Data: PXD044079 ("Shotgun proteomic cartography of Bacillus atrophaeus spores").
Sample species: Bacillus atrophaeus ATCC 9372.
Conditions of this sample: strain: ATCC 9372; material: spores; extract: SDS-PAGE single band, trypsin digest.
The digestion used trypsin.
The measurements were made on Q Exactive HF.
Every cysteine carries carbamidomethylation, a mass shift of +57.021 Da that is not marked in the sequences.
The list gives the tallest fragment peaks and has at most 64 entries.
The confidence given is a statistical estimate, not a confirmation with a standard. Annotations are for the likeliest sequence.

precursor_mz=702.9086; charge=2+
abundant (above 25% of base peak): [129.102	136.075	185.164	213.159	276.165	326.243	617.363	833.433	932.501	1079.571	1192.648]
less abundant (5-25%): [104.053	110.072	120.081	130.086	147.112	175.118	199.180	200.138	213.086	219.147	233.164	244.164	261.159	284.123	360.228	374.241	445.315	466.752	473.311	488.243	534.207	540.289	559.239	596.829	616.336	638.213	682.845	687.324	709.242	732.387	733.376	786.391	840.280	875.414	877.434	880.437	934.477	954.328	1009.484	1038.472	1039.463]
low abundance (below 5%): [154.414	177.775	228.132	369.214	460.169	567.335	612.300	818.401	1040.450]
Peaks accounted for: 147.112 -> y1 | 617.363 -> y5 | 732.387 -> y6 | 833.433 -> y7 | 932.501 -> y8 | 466.752 -> y8++ | 1079.571 -> y9 | 540.289 -> y9++ | 1192.648 -> y10 | 596.829 -> y10++ | 213.159 -> b2 | 326.243 -> b3 | 473.311 -> b4 | 129.102 -> y1-H2O | 130.086 -> y1-NH3 | 185.164 -> a2 | 445.315 -> a4 | 233.164 -> internal LF-CO | 261.159 -> internal LF | 360.228 -> internal LFV | 374.241 -> internal LLF | 460.169 -> internal TDNE | 120.081 -> immonium F
Ranked matches:
1. VLLFVTDNEKVK (confidence 99%)
PTMs: none; Monoisotopic mass: 1403.8024 Da; Mass error: +0.2 ppm; Intensity explained: 63%; Backbone bonds with an ion: 7 of 11; Taxon: Bacillus atrophaeus; Measured neutral mass: 1403.803 Da; Stretches of unproven order: V1-L2, N8-V11
Probable co-eluting peptide: APDIEFTATTDPK (2+, m/z 703.35): 244.164 -> y2 | 284.123 -> b3 | 733.376 -> y7 | 880.437 -> y8 | 1009.484 -> y9